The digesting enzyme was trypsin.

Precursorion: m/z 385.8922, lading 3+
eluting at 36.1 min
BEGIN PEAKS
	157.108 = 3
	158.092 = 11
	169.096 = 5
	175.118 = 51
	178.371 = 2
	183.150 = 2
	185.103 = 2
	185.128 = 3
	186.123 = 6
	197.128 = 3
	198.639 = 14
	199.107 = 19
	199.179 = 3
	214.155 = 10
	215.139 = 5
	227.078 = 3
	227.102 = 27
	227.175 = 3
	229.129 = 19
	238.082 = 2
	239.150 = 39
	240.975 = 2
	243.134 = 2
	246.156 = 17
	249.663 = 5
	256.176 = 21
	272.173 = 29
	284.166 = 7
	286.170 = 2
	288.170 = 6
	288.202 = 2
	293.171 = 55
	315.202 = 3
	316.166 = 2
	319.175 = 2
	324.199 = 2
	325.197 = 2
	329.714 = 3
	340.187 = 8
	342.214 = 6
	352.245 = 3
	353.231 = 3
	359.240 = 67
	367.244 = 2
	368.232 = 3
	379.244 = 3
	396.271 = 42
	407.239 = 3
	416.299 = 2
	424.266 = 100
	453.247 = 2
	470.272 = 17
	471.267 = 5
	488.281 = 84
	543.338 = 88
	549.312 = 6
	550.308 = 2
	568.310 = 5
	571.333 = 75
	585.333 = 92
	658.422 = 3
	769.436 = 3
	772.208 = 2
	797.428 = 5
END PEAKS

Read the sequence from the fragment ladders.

Precursor m/z 385.8922, charge 3+, neutral mass 1154.655 Da.

y series | from C-terminus | start H2O + H+ (19.018):
y1 175.118: +156.100 = R
y2 246.156: +71.038 = A
y3 359.240: +113.084 = L/I
y4 488.281: +129.041 = E
y5 585.333: +97.052 = P
Intact peptide (MH+) less the final y ion: 570.33 = an unresolved gap

The b ladder begins at 1.007 (a proton) and is read from the N-terminus:
b2 256.176: +255.169 = perhaps R + V (order unknown)
b3 353.231: +97.055 = P
b4 424.266: +71.035 = A
b5 571.333: +147.067 = F
b7 797.428: +226.095 = perhaps E + P (order unknown)
MH+ minus water minus the last b ion: 340.22 = an unresolved gap

That gives <255.169>PAFPELAR; these steps do not settle the rest. I and L are not distinguished.

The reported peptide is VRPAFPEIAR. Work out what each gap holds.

255.169 = VR (calculated 255.170)
Calculated mass 1154.656 Da; observed 1154.655 Da.

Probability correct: 99%
Ions assigned: 157.108 -> y1-H2O | 158.092 -> y1-NH3 | 169.096 -> PA internal | 175.118 -> y1 | 185.128 -> IA internal | 199.107 -> PE-CO internal | 215.139 -> EI-CO internal | 227.102 -> PE internal | 229.129 -> y2-NH3 | 239.150 -> b2-NH3 | 243.134 -> EI internal | 246.156 -> y2 | 256.176 -> b2 | 284.166 -> y5-H2O++ | 286.170 -> b5++ | 293.171 -> y5++ | 316.166 -> PAF internal | 325.197 -> RPA internal | 340.187 -> PEI internal | 342.214 -> y3-NH3 | 353.231 -> b3 | 359.240 -> y3 | 396.271 -> a4 | 407.239 -> b4-NH3 | 424.266 -> b4 | 470.272 -> y4-H2O | 488.281 -> y4 | 543.338 -> a5 | 568.310 -> y5-NH3 | 571.333 -> b5 | 585.333 -> y5 | 769.436 -> a7 | 797.428 -> b7